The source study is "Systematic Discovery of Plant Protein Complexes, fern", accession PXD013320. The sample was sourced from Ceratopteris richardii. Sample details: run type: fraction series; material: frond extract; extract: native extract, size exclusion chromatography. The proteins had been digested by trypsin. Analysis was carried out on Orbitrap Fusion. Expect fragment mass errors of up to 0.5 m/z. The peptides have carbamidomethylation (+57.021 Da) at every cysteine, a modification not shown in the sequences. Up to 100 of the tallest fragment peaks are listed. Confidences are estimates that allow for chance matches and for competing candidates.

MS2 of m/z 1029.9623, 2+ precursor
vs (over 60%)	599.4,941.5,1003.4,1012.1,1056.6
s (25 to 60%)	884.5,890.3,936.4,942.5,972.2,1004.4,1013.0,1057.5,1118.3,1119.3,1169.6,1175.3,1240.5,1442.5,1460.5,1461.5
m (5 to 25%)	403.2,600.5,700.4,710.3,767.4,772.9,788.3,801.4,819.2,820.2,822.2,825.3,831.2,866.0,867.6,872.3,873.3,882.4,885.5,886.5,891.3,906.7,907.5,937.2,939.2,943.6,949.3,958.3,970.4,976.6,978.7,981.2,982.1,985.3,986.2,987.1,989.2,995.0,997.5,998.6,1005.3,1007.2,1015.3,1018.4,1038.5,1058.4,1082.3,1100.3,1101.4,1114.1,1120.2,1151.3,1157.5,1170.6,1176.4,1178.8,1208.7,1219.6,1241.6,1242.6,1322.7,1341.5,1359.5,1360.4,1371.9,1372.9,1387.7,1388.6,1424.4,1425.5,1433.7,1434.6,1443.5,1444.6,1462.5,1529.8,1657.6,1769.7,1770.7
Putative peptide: DMYDFM[+15.9949]ALDGPSTPVIDR
Confidence: 0.90
Not ruled out: DM[+15.9949]YDFMALDGPSTPVIDR [0.05]
Chemical formula: C89H135N21O31S2
Precursor error: +1.3 ppm
Protein's organism: Ceratopteris richardii
Neutral mass: 2057.910 Da
Order not shown by the fragments: D1-F5, P11-S12, P14-V15, D17-R18
Labelled peaks, assuming the first: 599.4: y_5, 1056.6: y_10, 941.5: y_9, 1003.4: b_8, 942.5: y_9 13C, 1118.3: b_9, 884.5: y_8, 1057.5: y_10 13C, 1460.5: b_13, 890.3: b_7, 1240.5: y_12, 1461.5: b_13 13C, 1442.5: b_13-H2O, 1004.4: b_8 13C, 1169.6: y_11, 1119.3: b_9 13C, 1175.3: b_10, 891.3: b_7 13C, 600.5: y_5 13C, 1170.6: y_11 13C, 1443.5: b_13-H2O 13C, 1387.7: y_13, 700.4: y_6, 1241.6: y_12 13C, 985.3: b_8-H2O, 885.5: y_8 13C, 1176.4: b_10 13C, 1769.7: b_16, 1770.7: b_16 13C, 819.2: b_6, 1388.6: y_13 13C, 1341.5: b_12-H2O, 1157.5: b_10-H2O, 1100.3: b_9-H2O, 872.3: b_7-H2O, 1360.4: b_12 13C, 1359.5: b_12, 403.2: y_3, 820.2: b_6 13C, 1038.5: y_10-H2O, 867.6: y_8-NH3